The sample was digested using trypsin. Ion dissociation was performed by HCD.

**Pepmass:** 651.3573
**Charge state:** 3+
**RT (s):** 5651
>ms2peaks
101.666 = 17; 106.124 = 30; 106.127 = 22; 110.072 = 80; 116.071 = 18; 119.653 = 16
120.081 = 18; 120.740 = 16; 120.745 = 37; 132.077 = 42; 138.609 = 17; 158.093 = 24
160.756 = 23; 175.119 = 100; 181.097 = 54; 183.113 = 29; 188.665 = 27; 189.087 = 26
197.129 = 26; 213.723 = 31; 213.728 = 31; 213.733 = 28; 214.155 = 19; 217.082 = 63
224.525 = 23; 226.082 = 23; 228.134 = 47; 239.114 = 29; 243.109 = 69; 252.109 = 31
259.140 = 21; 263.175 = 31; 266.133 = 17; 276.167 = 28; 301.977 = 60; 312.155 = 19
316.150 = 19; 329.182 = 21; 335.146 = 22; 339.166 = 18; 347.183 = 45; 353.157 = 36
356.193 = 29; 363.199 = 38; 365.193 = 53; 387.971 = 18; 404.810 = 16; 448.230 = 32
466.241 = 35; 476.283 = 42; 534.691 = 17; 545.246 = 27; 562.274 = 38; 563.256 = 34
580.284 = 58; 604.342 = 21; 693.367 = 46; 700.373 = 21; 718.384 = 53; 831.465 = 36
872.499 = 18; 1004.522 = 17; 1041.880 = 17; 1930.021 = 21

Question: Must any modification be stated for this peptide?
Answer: No.

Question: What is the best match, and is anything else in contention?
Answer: LNHTNLISEVLNQLSTR, firm, 99%

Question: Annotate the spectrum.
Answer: 110.072 imm H, 158.093 y1-NH3, 175.119 y1, 189.087 int ST, 217.082 int SE, 228.134 b2, 239.114 int HT, 243.109 int NQ, 252.109 int NH, 259.140 y2-NH3, 276.167 y2, 316.150 int SEV, 329.182 int TNL, 335.146 int NHT-H2O, 353.157 int NHT, 356.193 int LNQ, 363.199 y3, 365.193 b3, 448.230 b4-H2O, 466.241 b4, 476.283 y4, 562.274 b5-H2O, 563.256 b5-NH3, 580.284 b5, 604.342 y5, 693.367 b6, 700.373 y6-H2O, 718.384 y6, 831.465 y7, 1004.522 b9-H2O